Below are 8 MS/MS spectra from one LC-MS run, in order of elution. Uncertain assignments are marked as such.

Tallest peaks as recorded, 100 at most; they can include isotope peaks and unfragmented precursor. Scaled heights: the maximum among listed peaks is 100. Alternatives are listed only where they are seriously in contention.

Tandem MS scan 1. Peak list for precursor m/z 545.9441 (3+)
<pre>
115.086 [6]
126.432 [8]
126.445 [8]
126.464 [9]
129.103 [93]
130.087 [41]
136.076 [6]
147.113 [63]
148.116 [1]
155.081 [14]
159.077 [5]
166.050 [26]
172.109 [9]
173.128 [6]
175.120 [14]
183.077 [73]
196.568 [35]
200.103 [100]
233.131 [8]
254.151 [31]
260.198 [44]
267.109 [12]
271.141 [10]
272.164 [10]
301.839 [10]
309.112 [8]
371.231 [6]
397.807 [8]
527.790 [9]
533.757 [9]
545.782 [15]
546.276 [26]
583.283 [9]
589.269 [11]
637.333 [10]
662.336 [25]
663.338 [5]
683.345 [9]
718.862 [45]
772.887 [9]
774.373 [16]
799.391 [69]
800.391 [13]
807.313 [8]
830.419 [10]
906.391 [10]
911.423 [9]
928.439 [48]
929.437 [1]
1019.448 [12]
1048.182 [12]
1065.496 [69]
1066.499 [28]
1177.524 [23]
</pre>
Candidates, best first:
1. AQASIVHEHGSEELK with an M+1 precursor: 99%
Molecular formula: C69H111N21O25; Cleavages seen: 8 of 14; Source protein: Uncharacterized protein (SMACR_00933, A0A8S8ZTJ6)
Peak assignments:
147.113: y1
260.198: y2
662.336: y6
799.391: y7
928.439: y8
1065.496: y9
200.103: b2
271.141: b3
129.103: y1-H2O
130.087: y1-NH3
371.231: y3-H2O
911.423: y8-NH3
183.077: b2-NH3
172.109: a2
159.077: internal AS
267.109: internal HE
148.116: y1 iso1
663.338: y6 iso1
800.391: y7 iso1
929.437: y8 iso1
1066.499: y9 iso1

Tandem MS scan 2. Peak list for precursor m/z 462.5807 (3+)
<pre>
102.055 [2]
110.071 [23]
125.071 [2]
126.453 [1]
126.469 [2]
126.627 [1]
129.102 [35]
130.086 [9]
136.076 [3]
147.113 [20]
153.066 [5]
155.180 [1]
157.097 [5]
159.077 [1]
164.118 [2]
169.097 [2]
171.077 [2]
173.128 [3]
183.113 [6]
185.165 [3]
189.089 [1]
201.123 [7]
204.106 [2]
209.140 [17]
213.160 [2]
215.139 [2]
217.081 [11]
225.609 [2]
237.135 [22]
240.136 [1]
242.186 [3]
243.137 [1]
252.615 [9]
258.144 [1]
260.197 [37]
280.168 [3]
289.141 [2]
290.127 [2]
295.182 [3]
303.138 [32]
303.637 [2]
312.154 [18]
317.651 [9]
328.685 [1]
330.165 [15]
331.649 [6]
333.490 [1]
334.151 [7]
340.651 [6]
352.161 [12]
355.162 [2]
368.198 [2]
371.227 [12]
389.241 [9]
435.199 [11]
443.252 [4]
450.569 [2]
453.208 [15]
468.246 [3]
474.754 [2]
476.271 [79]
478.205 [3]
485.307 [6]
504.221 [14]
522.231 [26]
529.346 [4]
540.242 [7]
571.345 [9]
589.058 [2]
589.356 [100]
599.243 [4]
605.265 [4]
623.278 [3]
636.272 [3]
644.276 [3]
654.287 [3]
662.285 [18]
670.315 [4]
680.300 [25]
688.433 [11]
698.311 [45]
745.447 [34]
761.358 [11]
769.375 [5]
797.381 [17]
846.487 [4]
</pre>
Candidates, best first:
1. HVDTSTGVLSELK: 99%
Molecular formula: C59H100N16O22; Cleavages seen: 11 of 12; Source protein: alanine--glyoxylate transaminase (SMACR_02504, A0A8S8ZFM6)
Peak assignments:
147.113: y1
260.197: y2
389.241: y3
476.271: y4
589.356: y5
295.182: y5 2+
745.447: y7
846.487: y8
237.135: b2
352.161: b3
453.208: b4
540.242: b5
698.311: b7
797.381: b8
129.102: y1-H2O
130.086: y1-NH3
242.186: y2-H2O
371.227: y3-H2O
571.345: y5-H2O
334.151: b3-H2O
435.199: b4-H2O
522.231: b5-H2O
623.278: b6-H2O
680.300: b7-H2O
340.651: b7-H2O 2+
209.140: a2
670.315: a7
157.097: internal GV
159.077: internal TG
173.128: internal LS-CO
183.113: internal LS-H2O
185.165: internal VL-CO
201.123: internal LS
213.160: internal VL
215.139: internal EL-CO
217.081: internal DT
240.136: internal TGV-H2O
243.137: internal EL
258.144: internal TGV
312.154: internal LSE-H2O
330.165: internal LSE
443.252: internal LSEL
102.055: E immonium
110.071: H immonium

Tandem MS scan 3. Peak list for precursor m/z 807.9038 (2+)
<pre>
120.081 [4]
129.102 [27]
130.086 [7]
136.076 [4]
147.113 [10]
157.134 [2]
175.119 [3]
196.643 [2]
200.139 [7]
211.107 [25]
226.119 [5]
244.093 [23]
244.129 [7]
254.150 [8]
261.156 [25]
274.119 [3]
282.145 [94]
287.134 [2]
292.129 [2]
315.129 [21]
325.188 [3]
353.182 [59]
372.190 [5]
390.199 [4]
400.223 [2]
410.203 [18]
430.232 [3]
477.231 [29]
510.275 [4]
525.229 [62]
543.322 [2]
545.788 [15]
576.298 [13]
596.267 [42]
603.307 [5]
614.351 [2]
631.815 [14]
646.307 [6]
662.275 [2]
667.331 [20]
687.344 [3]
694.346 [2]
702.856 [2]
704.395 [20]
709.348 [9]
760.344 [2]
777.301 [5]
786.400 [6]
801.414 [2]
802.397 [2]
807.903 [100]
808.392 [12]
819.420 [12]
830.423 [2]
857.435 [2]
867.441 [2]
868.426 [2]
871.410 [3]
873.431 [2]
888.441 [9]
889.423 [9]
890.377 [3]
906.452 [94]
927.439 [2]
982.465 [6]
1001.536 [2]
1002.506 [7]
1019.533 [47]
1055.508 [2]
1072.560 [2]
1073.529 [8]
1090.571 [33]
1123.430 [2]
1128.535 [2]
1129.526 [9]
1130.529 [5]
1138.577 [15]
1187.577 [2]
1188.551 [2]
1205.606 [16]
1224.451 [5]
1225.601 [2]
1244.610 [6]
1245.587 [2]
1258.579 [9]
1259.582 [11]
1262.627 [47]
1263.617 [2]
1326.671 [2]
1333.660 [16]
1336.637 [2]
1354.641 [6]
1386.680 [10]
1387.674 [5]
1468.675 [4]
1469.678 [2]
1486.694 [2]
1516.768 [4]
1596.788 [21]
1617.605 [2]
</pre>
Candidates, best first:
1. LN[Ammonia-loss]AAGDAISDKVSENK: 75%
Peak assignments:
147.113: y1
261.156: y2
390.199: y3
477.231: y4
576.298: y5
704.395: y6
819.420: y7
906.452: y8
1019.533: y9
510.275: y9 2+
1090.571: y10
545.788: y10 2+
1205.606: y11
603.307: y11 2+
1262.627: y12
631.815: y12 2+
1333.660: y13
667.331: y13 2+
702.856: y14 2+
211.107: b2
282.145: b3
353.182: b4
410.203: b5
525.229: b6
596.267: b7
709.348: b8
1138.577: b12
1225.601: b13
1354.641: b14
1468.675: b15
129.102: y1-H2O
130.086: y1-NH3
244.129: y2-NH3
372.190: y3-H2O
801.414: y7-H2O
802.397: y7-NH3
888.441: y8-H2O
889.423: y8-NH3
1001.536: y9-H2O
1002.506: y9-NH3
1072.560: y10-H2O
1187.577: y11-H2O
1244.610: y12-H2O
1245.587: y12-NH3
1386.680: y14-H2O
694.346: y14-NH3 2+
1336.637: b14-H2O
254.150: a3
325.188: a4
807.903: precursor 2+
244.093: internal EN
315.129: internal AAGD
430.232: internal SDKV
1387.674: y14-H2O iso1
1469.678: b15 iso1

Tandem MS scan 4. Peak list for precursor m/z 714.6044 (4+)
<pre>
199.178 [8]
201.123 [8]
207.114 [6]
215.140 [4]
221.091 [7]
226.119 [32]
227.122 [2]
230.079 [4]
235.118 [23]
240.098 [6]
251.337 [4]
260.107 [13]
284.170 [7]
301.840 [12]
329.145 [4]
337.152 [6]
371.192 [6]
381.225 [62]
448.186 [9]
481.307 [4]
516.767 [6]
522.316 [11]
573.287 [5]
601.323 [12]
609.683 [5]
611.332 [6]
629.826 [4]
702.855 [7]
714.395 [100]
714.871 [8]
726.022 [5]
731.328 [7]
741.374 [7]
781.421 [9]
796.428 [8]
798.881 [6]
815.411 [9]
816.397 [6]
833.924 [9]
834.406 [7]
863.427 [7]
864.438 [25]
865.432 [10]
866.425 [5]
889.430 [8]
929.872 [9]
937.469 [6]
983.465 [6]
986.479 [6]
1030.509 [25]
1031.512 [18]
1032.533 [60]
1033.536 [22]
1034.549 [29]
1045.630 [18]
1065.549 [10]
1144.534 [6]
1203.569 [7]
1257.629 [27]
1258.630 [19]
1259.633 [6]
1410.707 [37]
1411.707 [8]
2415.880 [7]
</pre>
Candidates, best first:
1. TSMQPSVSIEQAANPTFHIYVGDPHK with an M+1 precursor: 90%
Molecular formula: C126H192N34O40S; Cleavages seen: 9 of 25; Source protein: PX domain-containing protein (SMACR_04449, A0A8S8ZUJ2)
Peak assignments:
284.170: y2
381.225: y3
815.411: y7
1065.549: y9
1410.707: y12
833.924: y15 2+
889.430: y24 3+
448.186: b4
731.328: b7
329.145: internal EQA
371.192: internal IEQ
1411.707: y12 iso1

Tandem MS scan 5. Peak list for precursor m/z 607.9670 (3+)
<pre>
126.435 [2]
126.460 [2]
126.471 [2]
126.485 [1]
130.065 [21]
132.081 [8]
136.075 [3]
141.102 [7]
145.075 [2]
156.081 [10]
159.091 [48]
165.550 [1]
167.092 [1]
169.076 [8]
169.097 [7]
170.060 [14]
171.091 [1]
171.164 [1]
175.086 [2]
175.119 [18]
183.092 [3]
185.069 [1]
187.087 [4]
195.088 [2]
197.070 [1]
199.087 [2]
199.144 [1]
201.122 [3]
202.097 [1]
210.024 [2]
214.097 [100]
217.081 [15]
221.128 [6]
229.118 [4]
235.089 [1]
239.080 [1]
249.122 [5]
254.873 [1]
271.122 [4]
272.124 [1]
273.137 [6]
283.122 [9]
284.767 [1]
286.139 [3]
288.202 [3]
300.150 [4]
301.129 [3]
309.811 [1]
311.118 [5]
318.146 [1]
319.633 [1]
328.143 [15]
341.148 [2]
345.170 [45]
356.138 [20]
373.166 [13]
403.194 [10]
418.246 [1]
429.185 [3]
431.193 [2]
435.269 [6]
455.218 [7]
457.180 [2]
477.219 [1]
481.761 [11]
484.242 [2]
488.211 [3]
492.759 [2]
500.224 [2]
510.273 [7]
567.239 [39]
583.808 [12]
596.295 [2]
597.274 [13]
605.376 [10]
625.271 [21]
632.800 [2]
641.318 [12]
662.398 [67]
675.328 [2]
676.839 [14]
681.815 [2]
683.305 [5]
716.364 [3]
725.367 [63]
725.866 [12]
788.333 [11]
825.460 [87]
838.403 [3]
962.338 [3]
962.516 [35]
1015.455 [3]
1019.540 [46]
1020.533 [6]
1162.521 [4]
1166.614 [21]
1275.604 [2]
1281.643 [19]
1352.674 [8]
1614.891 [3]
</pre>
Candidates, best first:
1. WWPADFGHYGGLFIR: 99%
Molecular formula: C91H116N22O19; Cleavages seen: 12 of 14; Source protein: Catalase-peroxidase (katG, A0A8S8ZXI8)
Peak assignments:
175.119: y1
288.202: y2
435.269: y3
605.376: y5
662.398: y6
825.460: y7
962.516: y8
481.761: y8 2+
1019.540: y9
510.273: y9 2+
1166.614: y10
583.808: y10 2+
1281.643: y11
641.318: y11 2+
1352.674: y12
676.839: y12 2+
725.367: y13 2+
373.166: b2
418.246: y3-NH3
716.364: y13-H2O 2+
345.170: a2
141.102: internal PA-CO
167.092: internal GH-CO
169.097: internal PA
195.088: internal GH
301.129: internal HY
431.193: internal PADF
457.180: internal DFGH
488.211: internal PADFG
625.271: internal PADFGH
136.075: Y immonium
159.091: W immonium
725.866: y13 2+ iso1

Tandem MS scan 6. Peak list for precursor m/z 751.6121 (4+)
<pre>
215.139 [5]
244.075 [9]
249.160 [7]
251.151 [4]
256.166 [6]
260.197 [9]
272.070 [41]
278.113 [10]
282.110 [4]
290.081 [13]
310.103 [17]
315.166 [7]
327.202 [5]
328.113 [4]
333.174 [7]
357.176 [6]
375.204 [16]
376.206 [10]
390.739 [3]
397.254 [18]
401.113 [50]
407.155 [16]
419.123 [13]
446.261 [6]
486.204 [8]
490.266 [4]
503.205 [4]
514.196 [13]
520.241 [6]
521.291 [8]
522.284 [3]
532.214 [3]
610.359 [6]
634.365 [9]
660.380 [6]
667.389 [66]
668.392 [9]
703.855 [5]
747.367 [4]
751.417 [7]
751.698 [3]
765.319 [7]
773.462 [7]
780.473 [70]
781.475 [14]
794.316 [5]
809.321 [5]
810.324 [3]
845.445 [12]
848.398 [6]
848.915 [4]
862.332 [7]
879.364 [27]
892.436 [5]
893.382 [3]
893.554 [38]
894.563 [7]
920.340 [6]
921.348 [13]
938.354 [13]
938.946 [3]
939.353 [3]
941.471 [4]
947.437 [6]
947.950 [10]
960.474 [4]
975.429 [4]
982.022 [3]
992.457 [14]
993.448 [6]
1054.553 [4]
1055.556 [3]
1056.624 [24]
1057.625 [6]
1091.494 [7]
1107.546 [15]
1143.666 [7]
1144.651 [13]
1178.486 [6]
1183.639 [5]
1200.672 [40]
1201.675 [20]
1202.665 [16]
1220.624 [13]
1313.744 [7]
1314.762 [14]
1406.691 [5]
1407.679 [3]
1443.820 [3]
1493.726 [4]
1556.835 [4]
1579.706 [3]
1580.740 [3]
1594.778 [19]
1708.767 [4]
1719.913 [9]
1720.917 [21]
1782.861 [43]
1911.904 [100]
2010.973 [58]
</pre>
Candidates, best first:
1. VVGAYDC[Carbamidomethyl]NLVESTTSWLFDRNEIEGK with an M+1 precursor: 99%
Molecular formula: C131H200N34O45S; Cleavages seen: 17 of 25; Source protein: Curved DNA-binding protein (SMACR_01860, A0A8S8ZYR5)
Peak assignments:
333.174: y3
446.261: y4
845.445: y7
960.474: y8
1107.546: y9
1220.624: y10
1406.691: y11
703.855: y11 2+
1493.726: y12
747.367: y12 2+
1594.778: y13
1782.861: y15
1911.904: y16
2010.973: y17
256.166: b3
327.202: b4
490.266: b5
765.319: b7
879.364: b8
992.457: b9
315.166: y3-H2O
947.437: y16-H2O 2+
947.950: y16-NH3 2+
862.332: b8-NH3
975.429: b9-NH3
1579.706: b15-NH3
357.176: internal NEI
407.155: internal GAYD

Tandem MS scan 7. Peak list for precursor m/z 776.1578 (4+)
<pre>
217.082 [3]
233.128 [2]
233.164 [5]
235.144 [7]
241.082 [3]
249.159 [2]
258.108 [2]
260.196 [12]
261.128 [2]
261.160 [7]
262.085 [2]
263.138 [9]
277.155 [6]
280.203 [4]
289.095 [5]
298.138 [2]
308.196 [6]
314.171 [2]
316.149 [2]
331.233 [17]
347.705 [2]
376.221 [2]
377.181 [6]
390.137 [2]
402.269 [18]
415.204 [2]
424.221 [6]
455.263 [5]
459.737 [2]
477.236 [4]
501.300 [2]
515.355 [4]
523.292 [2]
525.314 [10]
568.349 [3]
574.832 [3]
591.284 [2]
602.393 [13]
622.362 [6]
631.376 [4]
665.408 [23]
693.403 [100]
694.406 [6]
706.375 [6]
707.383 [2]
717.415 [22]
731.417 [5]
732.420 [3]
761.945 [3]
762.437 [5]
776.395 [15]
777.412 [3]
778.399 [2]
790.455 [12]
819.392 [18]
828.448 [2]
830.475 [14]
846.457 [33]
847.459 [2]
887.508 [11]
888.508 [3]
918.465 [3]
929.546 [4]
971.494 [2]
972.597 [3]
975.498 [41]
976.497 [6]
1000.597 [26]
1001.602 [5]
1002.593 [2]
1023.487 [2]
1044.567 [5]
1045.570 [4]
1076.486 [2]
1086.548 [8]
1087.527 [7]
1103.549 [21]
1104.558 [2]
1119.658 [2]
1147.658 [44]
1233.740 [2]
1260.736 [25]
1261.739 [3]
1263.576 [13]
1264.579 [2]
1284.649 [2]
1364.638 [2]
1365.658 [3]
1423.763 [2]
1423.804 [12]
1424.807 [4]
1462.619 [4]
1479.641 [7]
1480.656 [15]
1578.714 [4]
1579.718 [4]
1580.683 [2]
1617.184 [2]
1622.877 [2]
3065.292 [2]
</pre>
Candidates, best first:
1. LSRPAPAPPIFLYVVDTC[Carbamidomethyl]QEEDSLAALK with an M+1 precursor: 99%
Molecular formula: C140H222N34O43S; Cleavages seen: 22 of 27; Source protein: Protein transport protein SEC23 (SMACR_04008, A0A8S8ZPE0)
Peak assignments:
260.196: y2
331.233: y3
402.269: y4
515.355: y5
602.393: y6
717.415: y7
846.457: y8
975.498: y9
1103.549: y10
1263.576: y11
1364.638: y12
1479.641: y13
1578.714: y14
525.314: b5
622.362: b6
693.403: b7
790.455: b8
887.508: b9
1000.597: b10
1147.658: b11
1260.736: b12
1423.804: b13
761.945: b14 2+
828.448: y8-H2O
1086.548: y10-NH3
1462.619: y13-NH3
665.408: a7
972.597: a10
1119.658: a11
217.082: internal DT
233.164: internal IF-CO
235.144: internal YV-CO
249.159: internal LY-CO
258.108: internal QE
261.160: internal IF
262.085: internal TC[Carbamidomethyl]
263.138: internal YV
277.155: internal LY
289.095: internal C[Carbamidomethyl]Q
298.138: internal VDT-H2O
308.196: internal PPI
314.171: internal VVD
316.149: internal VDT
376.221: internal LYV
424.221: internal FLY
455.263: internal PPIF
477.236: internal YVVD
523.292: internal FLYV
568.349: internal PPIFL
694.406: b7 iso1
847.459: y8 iso1
888.508: b9 iso1
976.497: y9 iso1
1001.602: b10 iso1
1104.558: y10 iso1
1261.739: b12 iso1
1264.579: y11 iso1
1424.807: b13 iso1
1480.656: y13 iso1
1579.718: y14 iso1

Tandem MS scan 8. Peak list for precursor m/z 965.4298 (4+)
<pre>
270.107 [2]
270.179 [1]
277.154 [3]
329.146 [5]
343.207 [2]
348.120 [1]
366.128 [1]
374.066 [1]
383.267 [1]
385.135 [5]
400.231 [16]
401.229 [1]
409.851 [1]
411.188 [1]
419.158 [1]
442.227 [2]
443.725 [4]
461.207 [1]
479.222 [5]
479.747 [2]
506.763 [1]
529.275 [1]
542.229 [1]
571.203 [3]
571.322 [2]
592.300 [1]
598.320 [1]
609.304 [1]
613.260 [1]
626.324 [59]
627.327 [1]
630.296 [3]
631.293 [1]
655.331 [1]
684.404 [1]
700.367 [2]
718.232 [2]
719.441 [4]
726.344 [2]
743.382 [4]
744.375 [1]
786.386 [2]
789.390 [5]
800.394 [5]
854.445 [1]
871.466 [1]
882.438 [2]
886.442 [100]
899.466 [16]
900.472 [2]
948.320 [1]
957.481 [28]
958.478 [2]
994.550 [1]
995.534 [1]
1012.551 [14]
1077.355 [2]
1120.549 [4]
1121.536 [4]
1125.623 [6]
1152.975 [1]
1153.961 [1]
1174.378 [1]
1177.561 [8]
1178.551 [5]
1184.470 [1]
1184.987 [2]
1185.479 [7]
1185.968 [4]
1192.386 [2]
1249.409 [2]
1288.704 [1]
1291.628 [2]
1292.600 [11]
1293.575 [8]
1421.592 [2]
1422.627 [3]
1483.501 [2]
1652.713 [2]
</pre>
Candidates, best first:
1. AQELGMIGVILYSDPGDDGEM[Oxidation]TEEN[Deamidated]GYAPYPEGPAR: 90%
Molecular formula: C166H248N40O62S2; Cleavages seen: 20 of 35; Source protein: Uncharacterized protein (SMACR_02840, A0A8S8ZV32)
Peak assignments:
343.207: y3
400.231: y4
529.275: y5
626.324: y6
789.390: y7
886.442: y8
443.725: y8 2+
957.481: y9
1120.549: y10
1177.561: y11
1292.600: y12
1184.987: y22 2+
329.146: b3
442.227: b4
630.296: b6
743.382: b7
800.394: b8
899.466: b9
1012.551: b10
1125.623: b11
1288.704: b12
609.304: y6-NH3
1152.975: y22-CH4SO 2+
613.260: b6-NH3
726.344: b7-NH3
882.438: b9-NH3
994.550: b10-H2O
995.534: b10-NH3
871.466: a9
270.107: internal DPG
270.179: internal IGV
277.154: internal LY
348.120: internal YSD-H2O
366.128: internal YSD
383.267: internal IGVI
385.135: internal DPGD
571.203: internal PGDDGE
627.327: y6 iso1
900.472: b9 iso1
958.478: y9 iso1

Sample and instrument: Organism: Sordaria macrospora. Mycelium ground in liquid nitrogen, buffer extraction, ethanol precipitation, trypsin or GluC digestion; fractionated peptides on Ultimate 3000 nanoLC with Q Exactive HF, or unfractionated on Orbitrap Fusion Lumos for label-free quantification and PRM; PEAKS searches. Recorded for this sample: strain: R19027 (wild type); genotype: wild type; genome: PRJNA391581; material: mycelium; time: 7 days; medium: BMM liquid medium; method: trypsin digestion, pH 8. The protein sample was treated with trypsin for digestion.